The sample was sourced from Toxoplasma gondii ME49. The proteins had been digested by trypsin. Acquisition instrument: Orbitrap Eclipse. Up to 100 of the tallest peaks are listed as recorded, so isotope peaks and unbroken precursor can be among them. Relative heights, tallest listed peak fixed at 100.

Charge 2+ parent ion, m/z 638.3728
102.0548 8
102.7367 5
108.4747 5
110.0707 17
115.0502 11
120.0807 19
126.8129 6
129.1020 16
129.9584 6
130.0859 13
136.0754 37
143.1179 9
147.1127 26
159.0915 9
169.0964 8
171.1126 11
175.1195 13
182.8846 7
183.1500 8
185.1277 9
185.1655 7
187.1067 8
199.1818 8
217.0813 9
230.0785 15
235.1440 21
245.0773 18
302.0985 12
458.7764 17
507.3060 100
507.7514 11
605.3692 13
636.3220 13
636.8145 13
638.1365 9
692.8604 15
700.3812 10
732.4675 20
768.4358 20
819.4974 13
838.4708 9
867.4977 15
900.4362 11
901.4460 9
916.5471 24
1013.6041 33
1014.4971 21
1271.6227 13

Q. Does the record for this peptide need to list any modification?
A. No, none to report.

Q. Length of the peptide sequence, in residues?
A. It contains 11 residues.

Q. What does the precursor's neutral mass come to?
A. 1274.731 Da. Working: subtract the proton mass 1.00728 from the m/z, then multiply by 2.

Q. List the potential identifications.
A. YVPPSPLIYVK
Probability correct: 99%

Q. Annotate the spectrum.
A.
- 147.1127: y1
- 732.4675: y6
- 819.4974: y7
- 916.5471: y8
- 458.7764: y8++
- 1013.6041: y9
- 507.3060: y9++
- 867.4977: b8
- 129.1020: y1-H2O
- 130.0859: y1-NH3
- 235.1440: a2
- 605.3692: internal-PPSPLI
- 136.0754: imm. Y